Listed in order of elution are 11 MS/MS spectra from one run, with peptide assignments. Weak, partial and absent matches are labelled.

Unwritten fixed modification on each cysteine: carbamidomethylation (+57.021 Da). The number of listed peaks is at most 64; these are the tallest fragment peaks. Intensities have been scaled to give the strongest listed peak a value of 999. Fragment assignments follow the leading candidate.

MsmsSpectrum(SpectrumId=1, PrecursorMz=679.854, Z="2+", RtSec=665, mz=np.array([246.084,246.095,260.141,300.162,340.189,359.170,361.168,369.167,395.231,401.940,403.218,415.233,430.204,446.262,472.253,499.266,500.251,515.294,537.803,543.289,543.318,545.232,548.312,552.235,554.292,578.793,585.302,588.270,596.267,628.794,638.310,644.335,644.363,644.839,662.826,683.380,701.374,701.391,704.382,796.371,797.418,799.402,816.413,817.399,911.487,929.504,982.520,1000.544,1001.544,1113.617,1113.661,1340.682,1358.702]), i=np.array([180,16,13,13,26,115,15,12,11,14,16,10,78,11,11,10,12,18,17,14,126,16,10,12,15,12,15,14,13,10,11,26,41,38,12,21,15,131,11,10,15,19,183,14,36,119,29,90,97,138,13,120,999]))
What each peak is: y4+ (446.262); y5+ +P (543.318); y6+ +T (644.363); y7+ +G (701.391); y8+ +D (816.413); y9+ +L (929.504); y10+ +A (1000.544); y11+ +I (1113.617); b2+ +[Carbamyl]-AM (246.095); b3+ +I (359.170); b4+ +A (430.204); b5+ +L (543.289); y7-H2O+ (683.380); y8-NH3+ (799.402); y9-H2O+ (911.487); y10-H2O+ (982.520); y11-H2O++ (548.312); a5+ (515.294); parent+ (1358.702); internal-NKG (300.162); y10+ isotope (1001.544)
Top hit: [Carbamyl]-AMIALDGTPNKGK - 65%

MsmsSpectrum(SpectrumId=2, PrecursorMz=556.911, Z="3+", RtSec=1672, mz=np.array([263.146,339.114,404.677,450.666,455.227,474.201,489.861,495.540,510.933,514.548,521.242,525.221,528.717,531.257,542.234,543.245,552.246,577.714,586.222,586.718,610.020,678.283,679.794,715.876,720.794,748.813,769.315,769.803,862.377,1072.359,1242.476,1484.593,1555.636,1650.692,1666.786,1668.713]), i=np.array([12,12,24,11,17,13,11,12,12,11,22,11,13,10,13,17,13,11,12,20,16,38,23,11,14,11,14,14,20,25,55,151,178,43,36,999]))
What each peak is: y8+ (862.377); y11++ +VGD[Cation:Ca] (586.222); y12+ +A (1242.476); y13++ +L (678.283); y14+ +E (1484.593); y14+++ (495.540); y15+ +A (1555.636); y11-NH3++ (577.714); y15-H2O++ (769.315); y15-NH3++ (769.803); parent+ (1668.713)
Top hit: IAELAVGDACTGSNPR and a calcium ion in place of two protons (+37.947 Da), position not fixed by the fragments - 40%

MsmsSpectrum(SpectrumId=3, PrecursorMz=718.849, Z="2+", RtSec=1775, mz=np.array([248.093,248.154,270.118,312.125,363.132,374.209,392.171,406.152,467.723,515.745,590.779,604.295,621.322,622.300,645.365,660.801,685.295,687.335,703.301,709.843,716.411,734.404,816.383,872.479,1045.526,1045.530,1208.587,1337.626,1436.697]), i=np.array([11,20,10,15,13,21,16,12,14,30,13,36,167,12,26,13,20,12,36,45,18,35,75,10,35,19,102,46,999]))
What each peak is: y5+ (621.322); y6+ +I (734.404); y9+ +SSH (1045.530); y10+ +Y (1208.587); y11+ +E (1337.626); b6+ (703.301); b7+ +I (816.383); y5-NH3+ (604.295); y11-NH3++ (660.801); b6-H2O+ (685.295); parent-H2O++ (709.843); parent+ (1436.697)
Top hit: VEYSSHIPEFTK - 90%

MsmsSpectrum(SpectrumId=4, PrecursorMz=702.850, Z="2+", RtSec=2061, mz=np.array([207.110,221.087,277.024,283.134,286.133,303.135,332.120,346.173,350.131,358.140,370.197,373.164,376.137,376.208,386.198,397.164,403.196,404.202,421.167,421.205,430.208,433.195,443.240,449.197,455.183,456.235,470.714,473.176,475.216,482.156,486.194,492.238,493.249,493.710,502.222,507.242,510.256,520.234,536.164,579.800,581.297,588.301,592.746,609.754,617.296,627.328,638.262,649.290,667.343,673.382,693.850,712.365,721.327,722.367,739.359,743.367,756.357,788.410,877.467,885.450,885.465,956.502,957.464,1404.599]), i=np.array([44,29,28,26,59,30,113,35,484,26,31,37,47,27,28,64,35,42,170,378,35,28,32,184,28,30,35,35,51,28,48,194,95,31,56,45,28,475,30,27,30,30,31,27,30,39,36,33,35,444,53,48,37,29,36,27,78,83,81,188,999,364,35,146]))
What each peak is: y7+ (673.382); y8+ +D (788.410); y9+ +P (885.465); y9++ (443.240); y10+ +A (956.502); b3+ +FSD (350.131); b4+ +V (449.197); b5+ +A (520.234); b6+ +P (617.296); y8-NH3++ (386.198); b3-H2O+ (332.120); b5-H2O+ (502.222); a2+ (207.110); a4+ (421.205); a5+ (492.238); parent-H2O++ (693.850); internal-PDPSL (510.256)
Top hit: FSDVAPDPSLASAK - 85%

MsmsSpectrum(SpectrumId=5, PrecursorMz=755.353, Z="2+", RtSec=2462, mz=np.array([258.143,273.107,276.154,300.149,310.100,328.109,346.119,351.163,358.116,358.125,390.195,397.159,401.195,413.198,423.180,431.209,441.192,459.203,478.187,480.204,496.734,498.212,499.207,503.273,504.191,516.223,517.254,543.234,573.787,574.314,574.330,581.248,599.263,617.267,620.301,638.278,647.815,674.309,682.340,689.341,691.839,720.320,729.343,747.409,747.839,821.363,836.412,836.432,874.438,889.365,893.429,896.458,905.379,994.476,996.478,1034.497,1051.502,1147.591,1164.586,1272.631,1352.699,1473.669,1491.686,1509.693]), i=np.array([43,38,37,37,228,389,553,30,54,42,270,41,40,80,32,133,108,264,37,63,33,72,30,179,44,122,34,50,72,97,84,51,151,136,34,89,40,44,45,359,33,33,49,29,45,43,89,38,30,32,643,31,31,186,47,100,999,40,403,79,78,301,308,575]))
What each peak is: no assignments
Top hit: none found

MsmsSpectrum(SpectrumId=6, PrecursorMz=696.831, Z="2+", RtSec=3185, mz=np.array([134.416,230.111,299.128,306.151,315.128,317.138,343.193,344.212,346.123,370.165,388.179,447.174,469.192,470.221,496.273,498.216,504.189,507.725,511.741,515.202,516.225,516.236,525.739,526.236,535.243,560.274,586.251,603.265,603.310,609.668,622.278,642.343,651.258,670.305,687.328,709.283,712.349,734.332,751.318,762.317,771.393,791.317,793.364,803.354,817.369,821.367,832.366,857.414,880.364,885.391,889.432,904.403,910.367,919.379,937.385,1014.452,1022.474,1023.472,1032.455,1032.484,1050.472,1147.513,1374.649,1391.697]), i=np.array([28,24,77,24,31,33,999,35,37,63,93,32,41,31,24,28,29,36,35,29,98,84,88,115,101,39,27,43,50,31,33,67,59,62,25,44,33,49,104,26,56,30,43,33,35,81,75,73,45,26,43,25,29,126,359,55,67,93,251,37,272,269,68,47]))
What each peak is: y4+ (343.193); y7+ +EGL (642.343); y8+ +E (771.393); b2+ +TQ (230.111); b3+ +S (317.138); b4+ +A (388.179); b5+ +F (535.243); b6+ +S (622.278); b7+ +E (751.318); b8+ +E (880.364); b9+ +G (937.385); b10+ +L (1050.472); b11+ +P (1147.513); b3-H2O+ (299.128); b4-H2O+ (370.165); b9-H2O+ (919.379); b10-H2O+ (1032.455); a10+ (1022.474); internal-SEE (346.123)
Top hit: TQSAFSEEGLPVGA - 99%

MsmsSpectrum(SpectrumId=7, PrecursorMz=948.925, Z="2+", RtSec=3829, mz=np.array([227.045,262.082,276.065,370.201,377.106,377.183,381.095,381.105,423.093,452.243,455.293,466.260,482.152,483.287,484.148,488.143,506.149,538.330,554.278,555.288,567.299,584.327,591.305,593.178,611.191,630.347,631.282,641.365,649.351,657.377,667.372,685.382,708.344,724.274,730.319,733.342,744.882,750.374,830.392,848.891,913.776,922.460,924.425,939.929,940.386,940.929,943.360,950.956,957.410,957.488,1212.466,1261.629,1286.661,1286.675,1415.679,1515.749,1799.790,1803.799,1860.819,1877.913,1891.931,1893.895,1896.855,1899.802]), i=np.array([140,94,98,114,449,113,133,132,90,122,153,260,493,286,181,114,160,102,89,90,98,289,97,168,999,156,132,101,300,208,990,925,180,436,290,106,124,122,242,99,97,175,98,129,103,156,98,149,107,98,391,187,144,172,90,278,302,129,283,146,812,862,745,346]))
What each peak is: y3+ +CDS (381.105); y4+ +T (482.152); y5+ +E (611.191); y6+ +I (724.274); y10+ (1212.466); b4+ (370.201); b5+ +I (483.287); b6+ +T (584.327); b7+ +T (685.382); b12+ (1286.661); b13+ +E (1415.679); y5-H2O+ (593.178); b5-NH3+ (466.260); b6-NH3+ (567.299); b7-H2O+ (667.372); a5+ (455.293); parent-H2O++ (939.929); internal-ETCD (506.149)
Top hit: LAQGITTPDEFIETCDS - 90%

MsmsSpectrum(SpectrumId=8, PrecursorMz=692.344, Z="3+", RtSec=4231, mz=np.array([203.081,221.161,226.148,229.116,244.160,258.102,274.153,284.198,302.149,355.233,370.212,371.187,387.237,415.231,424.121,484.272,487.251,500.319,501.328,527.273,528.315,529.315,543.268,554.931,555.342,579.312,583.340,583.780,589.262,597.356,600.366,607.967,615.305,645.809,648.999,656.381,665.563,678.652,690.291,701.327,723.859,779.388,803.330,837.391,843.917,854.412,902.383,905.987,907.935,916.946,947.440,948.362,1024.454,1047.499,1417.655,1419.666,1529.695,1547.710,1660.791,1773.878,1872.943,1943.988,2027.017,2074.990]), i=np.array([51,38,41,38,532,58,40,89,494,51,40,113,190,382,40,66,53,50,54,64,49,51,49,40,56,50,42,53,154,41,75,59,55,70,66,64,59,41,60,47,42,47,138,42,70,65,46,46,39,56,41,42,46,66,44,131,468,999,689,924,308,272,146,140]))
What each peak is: no assignments
Top hit: no peptide assigned

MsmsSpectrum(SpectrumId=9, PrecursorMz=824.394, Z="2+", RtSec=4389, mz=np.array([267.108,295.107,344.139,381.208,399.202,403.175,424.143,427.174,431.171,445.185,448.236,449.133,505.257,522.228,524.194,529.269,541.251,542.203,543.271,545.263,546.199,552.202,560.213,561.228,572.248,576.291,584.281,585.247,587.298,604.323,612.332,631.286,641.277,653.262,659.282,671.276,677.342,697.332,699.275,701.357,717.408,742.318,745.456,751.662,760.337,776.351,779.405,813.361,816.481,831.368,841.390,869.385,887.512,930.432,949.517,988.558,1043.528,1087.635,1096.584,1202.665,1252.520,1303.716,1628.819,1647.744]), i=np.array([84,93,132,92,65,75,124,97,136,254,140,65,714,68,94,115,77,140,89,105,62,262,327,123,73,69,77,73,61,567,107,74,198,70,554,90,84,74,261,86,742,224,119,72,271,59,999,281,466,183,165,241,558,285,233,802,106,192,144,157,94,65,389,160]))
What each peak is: y3+ +AYK (381.208); y7+ (779.405); y9+ +GI (949.517); y10+ +F (1096.584); y12++ +EQ (677.342); b2+ +MY (295.107); b3+ +E (424.143); b4+ +Q (552.202); b5+ +F (699.275); b7+ +GI (869.385); y11-NH3++ (604.323); a5+ (671.276); a7+ (841.390); internal-PGLM (399.202)
Top hit: MYEQFGIPGLMAYK - 70%

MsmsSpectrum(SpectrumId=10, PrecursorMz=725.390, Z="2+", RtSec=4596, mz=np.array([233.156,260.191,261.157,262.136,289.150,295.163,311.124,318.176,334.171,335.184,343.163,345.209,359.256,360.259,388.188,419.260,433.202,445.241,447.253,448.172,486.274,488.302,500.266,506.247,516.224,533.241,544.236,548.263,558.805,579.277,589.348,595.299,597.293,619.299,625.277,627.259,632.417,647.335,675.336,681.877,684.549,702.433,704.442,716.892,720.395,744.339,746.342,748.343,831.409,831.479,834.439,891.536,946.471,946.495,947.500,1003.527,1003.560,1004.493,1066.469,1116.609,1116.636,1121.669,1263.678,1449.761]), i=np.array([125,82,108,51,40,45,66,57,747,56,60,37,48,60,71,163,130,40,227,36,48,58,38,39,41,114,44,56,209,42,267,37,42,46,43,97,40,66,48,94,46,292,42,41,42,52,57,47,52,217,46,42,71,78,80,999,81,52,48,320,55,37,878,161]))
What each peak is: y2+ +LK (260.191); y3+ +V (359.256); y4+ +E (488.302); y5+ +T (589.348); y6+ +L (702.433); y7+ +E (831.479); y8+ +D (946.495); y9+ +G (1003.527); y10+ +L (1116.609); y10++ (558.805); y11+ +F (1263.678); y12++ +V (681.877); b3+ +SVF (334.171); b4+ +L (447.253); b6+ +GD (619.299); b7+ +E (748.343); b5-H2O+ (486.274); a4+ (419.260); parent-NH3++ (716.892); parent+ (1449.761); internal-FL (261.157); internal-FLG (318.176); internal-FLGD (433.202); y8+ isotope (947.500)
Top hit: SVFLGDELTEVLK - 99%

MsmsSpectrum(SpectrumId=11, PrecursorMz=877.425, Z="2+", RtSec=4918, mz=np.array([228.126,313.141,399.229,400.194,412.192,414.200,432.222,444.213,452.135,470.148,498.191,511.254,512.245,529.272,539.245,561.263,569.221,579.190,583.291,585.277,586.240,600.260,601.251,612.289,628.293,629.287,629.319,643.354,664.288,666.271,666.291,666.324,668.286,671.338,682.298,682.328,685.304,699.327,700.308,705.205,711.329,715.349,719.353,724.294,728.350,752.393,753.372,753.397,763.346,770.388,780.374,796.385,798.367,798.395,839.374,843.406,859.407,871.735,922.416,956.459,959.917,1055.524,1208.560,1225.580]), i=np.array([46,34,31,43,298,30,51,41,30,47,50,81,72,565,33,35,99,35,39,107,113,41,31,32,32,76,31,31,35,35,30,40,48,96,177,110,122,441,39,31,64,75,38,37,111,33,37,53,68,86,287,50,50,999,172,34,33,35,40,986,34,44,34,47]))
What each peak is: y3+ +WQV (432.222); y4+ +P (529.272); y5+ +W (715.349); y7+ +GS (859.407); y8+ +P (956.459); y9+ +V (1055.524); b6+ (628.293); b7+ +A (699.327); b8+ +V (798.395); b12+ (1225.580); y4-NH3+ (512.245); b7-NH3+ (682.298); b12-NH3+ (1208.560)
Top hit: IVNGEDAVPGSWPWQV - 90%

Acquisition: Protease for the digest: trypsin.